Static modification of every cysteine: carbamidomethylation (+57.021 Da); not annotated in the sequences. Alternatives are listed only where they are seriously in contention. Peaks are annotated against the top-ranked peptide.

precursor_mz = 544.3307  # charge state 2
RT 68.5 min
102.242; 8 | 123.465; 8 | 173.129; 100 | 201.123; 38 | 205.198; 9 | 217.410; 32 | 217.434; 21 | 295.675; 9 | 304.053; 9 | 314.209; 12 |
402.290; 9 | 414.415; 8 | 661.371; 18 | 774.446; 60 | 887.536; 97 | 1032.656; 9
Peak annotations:
661.371 → y5
774.446 → y6 +L
887.536 → y7 +I
201.123 → b2 +TV
314.209 → b3 +I
173.129 → a2
ID: TVILMELIR [fairly confident, 90%]
Molecular formula: C49H90N12O13S
Calculated monoisotopic mass: 1086.6471 Da
Mass error: -0.2 ppm
Share of listed intensity explained: 73%
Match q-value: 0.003

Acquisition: Taxonomy: Thermodesulfobium acidiphilum. Proteome survey of the acidophilic sulfate-reducing bacterium Thermodesulfobium acidiphilum strain 3127-1. A single cell digest was fractionated off-line by strong cation exchange, and each fraction was analysed by LC-MS/MS. There are no experimental groups. Recorded for this sample: run type: fraction series; strain: 3127-1; material: cells; extract: tryptic peptides, SCX fractionated. Digested with trypsin. Setup: Q Exactive, HCD.